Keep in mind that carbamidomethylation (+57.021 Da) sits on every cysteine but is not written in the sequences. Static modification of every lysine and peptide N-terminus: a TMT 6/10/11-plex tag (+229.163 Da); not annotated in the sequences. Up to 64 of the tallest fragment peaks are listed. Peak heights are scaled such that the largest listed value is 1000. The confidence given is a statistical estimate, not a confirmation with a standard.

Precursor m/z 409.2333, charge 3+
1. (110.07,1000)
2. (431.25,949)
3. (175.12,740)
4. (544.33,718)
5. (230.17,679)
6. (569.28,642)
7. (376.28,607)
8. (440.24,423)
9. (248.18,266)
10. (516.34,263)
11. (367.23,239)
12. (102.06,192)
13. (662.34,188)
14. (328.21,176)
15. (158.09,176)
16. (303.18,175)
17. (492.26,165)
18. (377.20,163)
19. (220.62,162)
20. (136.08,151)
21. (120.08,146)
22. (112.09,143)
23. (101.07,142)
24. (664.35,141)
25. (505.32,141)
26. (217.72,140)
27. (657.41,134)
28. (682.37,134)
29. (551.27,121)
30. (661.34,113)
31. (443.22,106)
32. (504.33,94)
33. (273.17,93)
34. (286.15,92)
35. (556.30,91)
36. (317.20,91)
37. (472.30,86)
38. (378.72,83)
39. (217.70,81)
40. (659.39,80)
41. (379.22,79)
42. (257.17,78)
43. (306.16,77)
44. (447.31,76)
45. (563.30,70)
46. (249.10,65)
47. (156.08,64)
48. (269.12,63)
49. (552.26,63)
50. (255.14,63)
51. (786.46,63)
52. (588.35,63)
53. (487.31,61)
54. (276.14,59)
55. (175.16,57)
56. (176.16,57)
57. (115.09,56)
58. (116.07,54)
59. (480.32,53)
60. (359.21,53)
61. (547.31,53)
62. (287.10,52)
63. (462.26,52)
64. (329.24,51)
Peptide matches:
1. SNLLEHQR, probability 50%
2. SNLIEHQR, probability 50%
The sequence fits with Ile and with Leu.
Observed mass: 1224.678 Da
Assigned peaks for the leading candidate: 101.07: immonium Q; 102.06: immonium E; 110.07: immonium H; 112.09: immonium R-NH3; 158.09: y1-NH3; 175.12: y1; 220.62: y3++; 230.17: cleaved tag; 276.14: y4-H2O++; 286.15: y2-NH3; 303.18: y2; 317.20: b1; 431.25: b2; 440.24: y3; 462.26: b6++; 516.34: a3; 544.33: b3; 551.27: y4-H2O; 552.26: y4-NH3; 569.28: y4; 657.41: b4; 664.35: y5-H2O; 682.37: y5; 786.46: b5

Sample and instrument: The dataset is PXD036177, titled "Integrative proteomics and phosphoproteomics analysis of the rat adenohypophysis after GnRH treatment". The sample under study is from Rattus norvegicus. Recorded for this sample: material: adenohypophysis; multiplexed conditions: negative control and GnRH (gonadorelin) treated. The digesting enzyme was trypsin. Instrument: Q Exactive HF, HCD.